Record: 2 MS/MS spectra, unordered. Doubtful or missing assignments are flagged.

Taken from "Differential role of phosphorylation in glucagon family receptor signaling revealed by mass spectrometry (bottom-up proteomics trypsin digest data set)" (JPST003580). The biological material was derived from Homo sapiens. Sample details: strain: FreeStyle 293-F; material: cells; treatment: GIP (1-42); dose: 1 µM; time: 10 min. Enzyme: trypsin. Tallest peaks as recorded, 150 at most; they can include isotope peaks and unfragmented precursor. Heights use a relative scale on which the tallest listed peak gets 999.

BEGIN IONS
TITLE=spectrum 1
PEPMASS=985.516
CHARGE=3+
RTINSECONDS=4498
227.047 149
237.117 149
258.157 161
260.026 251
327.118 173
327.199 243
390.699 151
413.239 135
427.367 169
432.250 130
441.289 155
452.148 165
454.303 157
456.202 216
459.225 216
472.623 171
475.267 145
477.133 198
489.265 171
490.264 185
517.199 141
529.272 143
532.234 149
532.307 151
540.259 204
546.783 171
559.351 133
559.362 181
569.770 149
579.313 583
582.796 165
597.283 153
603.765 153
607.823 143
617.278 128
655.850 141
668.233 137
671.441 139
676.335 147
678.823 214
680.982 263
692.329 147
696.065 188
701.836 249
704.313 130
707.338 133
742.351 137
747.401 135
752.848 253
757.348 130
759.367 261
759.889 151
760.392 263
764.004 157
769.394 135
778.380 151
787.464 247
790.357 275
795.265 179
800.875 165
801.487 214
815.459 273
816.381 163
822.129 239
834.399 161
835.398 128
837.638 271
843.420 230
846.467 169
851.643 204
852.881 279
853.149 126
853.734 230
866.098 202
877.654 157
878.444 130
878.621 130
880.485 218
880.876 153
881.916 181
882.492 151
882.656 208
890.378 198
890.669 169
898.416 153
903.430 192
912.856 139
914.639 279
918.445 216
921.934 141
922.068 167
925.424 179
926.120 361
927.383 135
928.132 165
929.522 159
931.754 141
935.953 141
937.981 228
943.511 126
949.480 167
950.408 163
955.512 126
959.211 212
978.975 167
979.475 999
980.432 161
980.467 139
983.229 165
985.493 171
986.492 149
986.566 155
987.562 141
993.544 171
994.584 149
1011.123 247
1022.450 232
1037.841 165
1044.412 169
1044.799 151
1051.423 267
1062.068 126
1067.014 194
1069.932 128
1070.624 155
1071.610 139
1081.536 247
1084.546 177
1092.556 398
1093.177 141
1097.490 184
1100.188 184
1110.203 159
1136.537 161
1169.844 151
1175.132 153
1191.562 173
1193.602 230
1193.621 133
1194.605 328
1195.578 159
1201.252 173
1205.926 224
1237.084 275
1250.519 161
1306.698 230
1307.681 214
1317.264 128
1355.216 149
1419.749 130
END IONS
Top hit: NVLIFDLGGGTFDVSILTIDDGIFE(+57.02)VK
Confidence: doubtful
Fragment matches: 327.20 b(3), 432.25 y(3), 546.78 y(9) 2+, 579.31 y(4), 815.46 b(7), 929.52 b(9), 979.48 y(8), 1092.56 y(9), 1193.60 y(10), 1194.61 y(10) isotope, 1306.70 y(11), 1419.75 y(12)

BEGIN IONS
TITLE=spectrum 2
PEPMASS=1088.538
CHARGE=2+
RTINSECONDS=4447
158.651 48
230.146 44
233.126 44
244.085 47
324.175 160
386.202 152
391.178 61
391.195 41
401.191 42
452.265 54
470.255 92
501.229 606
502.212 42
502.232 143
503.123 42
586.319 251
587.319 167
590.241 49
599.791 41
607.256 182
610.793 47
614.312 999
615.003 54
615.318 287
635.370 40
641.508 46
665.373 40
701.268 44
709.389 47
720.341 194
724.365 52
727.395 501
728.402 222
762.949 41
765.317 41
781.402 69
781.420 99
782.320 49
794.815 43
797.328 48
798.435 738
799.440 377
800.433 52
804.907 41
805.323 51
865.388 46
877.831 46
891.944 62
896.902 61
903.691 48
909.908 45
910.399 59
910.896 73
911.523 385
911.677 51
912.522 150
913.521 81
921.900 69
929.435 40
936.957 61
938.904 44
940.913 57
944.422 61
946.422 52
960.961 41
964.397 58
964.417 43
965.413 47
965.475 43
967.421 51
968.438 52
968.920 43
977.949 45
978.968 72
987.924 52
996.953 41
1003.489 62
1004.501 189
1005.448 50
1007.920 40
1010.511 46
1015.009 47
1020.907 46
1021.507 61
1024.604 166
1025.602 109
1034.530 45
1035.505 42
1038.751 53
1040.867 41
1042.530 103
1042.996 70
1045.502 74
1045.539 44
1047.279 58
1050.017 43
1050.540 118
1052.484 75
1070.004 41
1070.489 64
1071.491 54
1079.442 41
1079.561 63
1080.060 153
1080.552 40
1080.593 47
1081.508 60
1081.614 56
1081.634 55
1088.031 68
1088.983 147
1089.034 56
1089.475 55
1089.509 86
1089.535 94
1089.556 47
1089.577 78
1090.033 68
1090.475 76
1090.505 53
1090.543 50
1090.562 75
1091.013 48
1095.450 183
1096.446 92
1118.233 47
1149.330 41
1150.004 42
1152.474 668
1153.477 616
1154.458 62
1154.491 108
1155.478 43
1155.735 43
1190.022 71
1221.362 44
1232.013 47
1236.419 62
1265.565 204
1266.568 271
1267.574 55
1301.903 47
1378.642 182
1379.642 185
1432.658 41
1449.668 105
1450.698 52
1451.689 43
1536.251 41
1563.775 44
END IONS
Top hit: (+57.02)-SLQDIIAILGMDELSEEDK
Confidence: leaning
Fragment matches: 230.15 a(2), 386.20 b(3), 391.18 y(3), 501.23 b(4), 502.21 y(4)-H2O, 502.23 b(4) isotope, 586.32 a(5), 587.32 a(5) isotope, 607.26 y(5), 614.31 b(5), 615.32 b(5) isotope, 709.39 b(6)-H2O, 720.34 y(6), 727.40 b(6), 728.40 b(6) isotope, 781.40 b(7)-NH3, 798.44 b(7), 799.44 b(7) isotope, 911.52 b(8), 912.52 b(8) isotope, 913.52 b(8) 2nd isotope, 964.42 y(8), 965.41 y(8) isotope, 1024.60 b(9), 1025.60 b(9) isotope, 1081.63 b(10), 1095.45 y(9), 1096.45 y(9) isotope, 1152.47 y(10), 1153.48 y(10) isotope, 1154.49 y(10) 2nd isotope, 1265.57 y(11), 1266.57 y(11) isotope, 1267.57 y(11) 2nd isotope, 1378.64 y(12), 1379.64 y(12) isotope, 1432.66 y(13)-NH3, 1449.67 y(13)